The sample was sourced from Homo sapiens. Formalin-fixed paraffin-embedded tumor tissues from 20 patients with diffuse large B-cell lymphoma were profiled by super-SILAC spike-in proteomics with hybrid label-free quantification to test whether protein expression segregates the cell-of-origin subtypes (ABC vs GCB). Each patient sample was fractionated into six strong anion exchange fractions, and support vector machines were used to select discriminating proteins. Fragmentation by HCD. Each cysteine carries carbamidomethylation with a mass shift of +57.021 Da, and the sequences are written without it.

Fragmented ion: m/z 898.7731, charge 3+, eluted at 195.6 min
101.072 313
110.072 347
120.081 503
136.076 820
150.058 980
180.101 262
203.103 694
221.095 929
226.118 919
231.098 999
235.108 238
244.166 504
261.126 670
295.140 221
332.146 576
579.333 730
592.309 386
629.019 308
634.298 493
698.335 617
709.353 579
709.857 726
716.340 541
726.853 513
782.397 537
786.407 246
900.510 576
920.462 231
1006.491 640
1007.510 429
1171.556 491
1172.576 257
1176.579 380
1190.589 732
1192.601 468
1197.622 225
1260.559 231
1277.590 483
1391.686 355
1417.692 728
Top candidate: TETPSTVSTNASTPQSVSSVVHYLAM
Match confidence: 90%
Chemical formula: C114H184N30O43S; Theoretical neutral mass: 2693.2854 Da; Organism: Homo sapiens; Observed mass: 2693.297 Da; Stretches of unproven order: T1-E2, P4-V7, S8-T13, P14-Q15, S16-V17, S18-V21, H22-L24
Peak assignments: 150.058 y1; 221.095 y2; 634.298 y5; 1006.491 y9; 1192.601 y11; 1417.692 y13; 709.353 y13^2+; 231.098 b2; 332.146 b3; 716.340 b7; 1277.590 b13; 698.335 b7-H2O; 1260.559 b13-NH3; 203.103 a2; 226.118 internal PQ; 101.072 imm. Q; 110.072 imm. H; 136.076 imm. Y; 709.857 y13^2+ isotope